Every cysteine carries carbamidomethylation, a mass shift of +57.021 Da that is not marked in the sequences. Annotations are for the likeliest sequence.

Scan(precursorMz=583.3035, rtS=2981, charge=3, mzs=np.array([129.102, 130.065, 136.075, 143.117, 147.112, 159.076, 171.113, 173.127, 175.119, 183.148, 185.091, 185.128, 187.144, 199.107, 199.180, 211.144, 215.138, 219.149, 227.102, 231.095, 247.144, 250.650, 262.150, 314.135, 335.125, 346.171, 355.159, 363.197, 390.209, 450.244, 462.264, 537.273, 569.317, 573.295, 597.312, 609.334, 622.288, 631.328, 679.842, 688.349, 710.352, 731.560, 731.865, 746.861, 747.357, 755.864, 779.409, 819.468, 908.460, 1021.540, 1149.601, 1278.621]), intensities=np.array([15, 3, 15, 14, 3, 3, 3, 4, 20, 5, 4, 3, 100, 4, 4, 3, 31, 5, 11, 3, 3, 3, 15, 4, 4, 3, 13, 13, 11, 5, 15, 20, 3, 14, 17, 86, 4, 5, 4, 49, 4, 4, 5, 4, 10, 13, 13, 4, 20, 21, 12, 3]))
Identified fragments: {"175.119": "y1", "262.150": "y2", "390.209": "y3", "537.273": "y4", "779.409": "y5", "908.460": "y6", "1021.540": "y7", "1149.601": "y8", "1278.621": "y9", "688.349": "y10++", "731.865": "y11++", "215.138": "b2", "679.842": "b11++", "597.312": "b10-H2O++", "187.144": "a2", "159.076": "int(AS)", "185.091": "int(SP)", "185.128": "int(LA)", "199.107": "int(PE-CO)", "227.102": "int(PE)", "314.135": "int(SPE)", "355.159": "int(PEQ)"}
Ranking:
#1 TLASPEQLEK[+114.0429]FQSR (very high, 99%)
Modifications: a diglycine remnant of ubiquitin on K10
Precursor error: -0.8 ppm
Matched intensity: 58%
Cleavages seen: 12 of 13
Protein match: TSC22 domain family protein 3 (Tsc22d3, Q9Z2S7)
Order not fixed by the main ion series: T1-L2

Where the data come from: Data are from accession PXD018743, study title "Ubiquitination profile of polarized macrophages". The origin of the sample is Mus musculus. Sample conditions: material: macrophages; treatment: lipopolysaccharide; extract: K-ε-GG ubiquitin remnant peptide enrichment. Digestion protease: trypsin. The instrument was Q Exactive, and the fragmentation method was HCD.